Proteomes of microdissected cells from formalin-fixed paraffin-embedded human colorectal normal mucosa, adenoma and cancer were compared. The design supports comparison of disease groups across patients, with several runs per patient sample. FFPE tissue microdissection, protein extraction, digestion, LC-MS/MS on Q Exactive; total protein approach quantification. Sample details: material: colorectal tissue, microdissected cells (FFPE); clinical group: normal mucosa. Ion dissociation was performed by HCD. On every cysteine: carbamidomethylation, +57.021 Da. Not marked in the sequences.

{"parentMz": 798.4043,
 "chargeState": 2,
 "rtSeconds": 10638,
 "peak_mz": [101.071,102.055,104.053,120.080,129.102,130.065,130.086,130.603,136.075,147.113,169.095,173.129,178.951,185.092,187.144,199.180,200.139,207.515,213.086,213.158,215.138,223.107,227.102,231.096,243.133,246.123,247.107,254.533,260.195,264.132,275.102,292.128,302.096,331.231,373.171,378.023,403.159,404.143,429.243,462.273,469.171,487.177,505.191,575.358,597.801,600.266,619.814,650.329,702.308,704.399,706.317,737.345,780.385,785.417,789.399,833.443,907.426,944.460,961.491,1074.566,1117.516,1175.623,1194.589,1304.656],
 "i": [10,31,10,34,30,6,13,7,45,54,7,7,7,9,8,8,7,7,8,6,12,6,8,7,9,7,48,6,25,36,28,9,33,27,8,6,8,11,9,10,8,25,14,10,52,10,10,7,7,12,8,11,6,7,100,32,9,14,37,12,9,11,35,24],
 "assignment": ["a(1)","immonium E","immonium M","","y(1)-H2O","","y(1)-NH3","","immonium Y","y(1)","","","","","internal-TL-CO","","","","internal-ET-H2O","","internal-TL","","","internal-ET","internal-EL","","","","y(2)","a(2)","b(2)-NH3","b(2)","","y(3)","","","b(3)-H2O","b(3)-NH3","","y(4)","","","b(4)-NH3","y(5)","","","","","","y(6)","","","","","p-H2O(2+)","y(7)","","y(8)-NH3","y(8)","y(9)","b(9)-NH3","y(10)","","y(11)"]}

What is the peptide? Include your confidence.
#1 QYETLQEELMALK - 99%

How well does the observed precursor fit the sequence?
theoretical_mz=798.4029; error=+1.7 ppm.

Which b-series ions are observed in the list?
b2.